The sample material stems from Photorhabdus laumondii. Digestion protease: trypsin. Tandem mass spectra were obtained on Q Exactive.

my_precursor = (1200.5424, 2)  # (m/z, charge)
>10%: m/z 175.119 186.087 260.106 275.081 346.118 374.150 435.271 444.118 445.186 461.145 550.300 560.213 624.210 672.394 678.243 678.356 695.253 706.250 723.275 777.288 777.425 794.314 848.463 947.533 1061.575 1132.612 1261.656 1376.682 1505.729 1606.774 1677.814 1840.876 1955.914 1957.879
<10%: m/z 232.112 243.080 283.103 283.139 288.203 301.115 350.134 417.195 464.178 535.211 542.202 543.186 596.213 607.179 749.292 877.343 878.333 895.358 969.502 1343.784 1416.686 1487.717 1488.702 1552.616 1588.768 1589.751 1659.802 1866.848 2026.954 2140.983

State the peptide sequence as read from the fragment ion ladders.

The precursor ion (m/z 1200.5424, charge 2+) has a neutral mass of 2399.070 Da.

The y series is read from the C-terminus and starts from water plus a proton (19.018):
y1 175.119: +156.101 = R
y2 288.203: +113.084 = L/I
y3 435.271: +147.068 = F
y4 550.300: +115.029 = D
y5 678.356: +128.056 = Q
y6 777.425: +99.069 = V
y7 848.463: +71.038 = A
y8 947.533: +99.070 = V
y9 1061.575: +114.042 = N
y10 1132.612: +71.037 = A
y11 1261.656: +129.044 = E
y12 1376.682: +115.026 = D
y13 1505.729: +129.047 = E
y14 1606.774: +101.045 = T
y15 1677.814: +71.040 = A
y16 1840.876: +163.062 = Y
y17 1955.914: +115.038 = D
y18 2026.954: +71.040 = A
y19 2140.983: +114.029 = N
Final y -> MH+: 259.09 = a mass that would fit C(+57.02) + V, or M + Q

b ladder (N-terminus first), start = proton (1.007):
b2 260.106: +259.099 = a mass that would fit C(+57.02) + V, or M + Q
b3 374.150: +114.044 = N
b4 445.186: +71.036 = A
b5 560.213: +115.027 = D
b6 723.275: +163.062 = Y
b7 794.314: +71.039 = A
b8 895.358: +101.044 = T
b ion 1552.616: +657.258 = unidentified residues

These singly charged ions give only part of the sequence: {259.099}NADYATEDEANVAVQDFLR. L is written for L/I.

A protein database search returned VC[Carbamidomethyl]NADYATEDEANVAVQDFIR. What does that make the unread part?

VC[Carbamidomethyl] accounts for the 259.099 gap (calc. 259.099).
Its calculated mass is 2399.070 Da, and the precursor gives 2399.070.

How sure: 99%
Assignments:
175.119	y(1)
186.087	int(NA)
232.112	a(2)
260.106	b(2)
275.081	int(C[Carbamidomethyl]N)
288.203	y(2)
301.115	int(NAD)
346.118	int(C[Carbamidomethyl]NA)
350.134	int(ADY)
374.150	b(3)
417.195	a(4)
435.271	y(3)
445.186	b(4)
461.145	int(C[Carbamidomethyl]NAD)
464.178	int(NADY)
542.202	b(5)-18
543.186	b(5)-17
550.300	y(4)
560.213	b(5)
678.356	y(5)
706.250	b(6)-17
723.275	b(6)
777.288	b(7)-17
777.425	y(6)
794.314	b(7)
848.463	y(7)
878.333	b(8)-17
895.358	b(8)
947.533	y(8)
1061.575	y(9)
1132.612	y(10)
1261.656	y(11)
1376.682	y(12)
1487.717	y(13)-18
1488.702	y(13)-17
1505.729	y(13)
1552.616	b(14)
1588.768	y(14)-18
1589.751	y(14)-17
1606.774	y(14)
1659.802	y(15)-18
1677.814	y(15)
1840.876	y(16)
1955.914	y(17)
2026.954	y(18)
2140.983	y(19)